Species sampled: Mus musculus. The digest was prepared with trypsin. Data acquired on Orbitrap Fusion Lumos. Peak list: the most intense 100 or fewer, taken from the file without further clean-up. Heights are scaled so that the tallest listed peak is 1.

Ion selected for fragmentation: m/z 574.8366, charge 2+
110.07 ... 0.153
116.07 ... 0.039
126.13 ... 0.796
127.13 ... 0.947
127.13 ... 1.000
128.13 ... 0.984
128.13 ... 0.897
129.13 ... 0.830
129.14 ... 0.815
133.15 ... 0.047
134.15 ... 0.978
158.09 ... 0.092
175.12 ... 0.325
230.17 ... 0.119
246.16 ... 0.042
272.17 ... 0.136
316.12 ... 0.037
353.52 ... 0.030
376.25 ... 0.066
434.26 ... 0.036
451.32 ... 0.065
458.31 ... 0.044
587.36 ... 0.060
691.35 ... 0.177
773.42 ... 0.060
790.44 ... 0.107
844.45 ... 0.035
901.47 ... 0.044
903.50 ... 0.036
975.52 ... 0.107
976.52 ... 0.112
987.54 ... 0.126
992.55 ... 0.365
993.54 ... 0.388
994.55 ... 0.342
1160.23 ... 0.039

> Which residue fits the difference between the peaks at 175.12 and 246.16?
With a residue mass of 71.04, alanine (A) matches the gap of 71.04.

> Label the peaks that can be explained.
- y1 +R, 175.12
- y2 +A, 246.16
- y4 +VL, 458.31
- y5 +E, 587.36
- y7 +GE, 773.42
- b1 +(+304.21)-A, 376.25
- b4 +GEE, 691.35
- b5 +V, 790.44
- y1-NH3, 158.09
- internal-GEE, 316.12
- tag reporter, 126.13
- tag reporter, 127.13
- tag reporter, 127.13
- tag reporter, 128.13
- tag reporter, 128.13
- tag reporter, 129.13
- tag reporter, 129.14
- tag reporter, 133.15
- tag reporter, 134.15

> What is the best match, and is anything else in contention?
(+304.21)-AGEEVLAR
ID confidence: 99%

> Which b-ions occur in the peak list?
b1, b4 and b5.

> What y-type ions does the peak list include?
y1, y2, y4, y5 and y7.

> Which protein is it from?
PHD finger protein 20-like protein 1 (Phf20l1, Q8CCJ9), residues 89 to 96.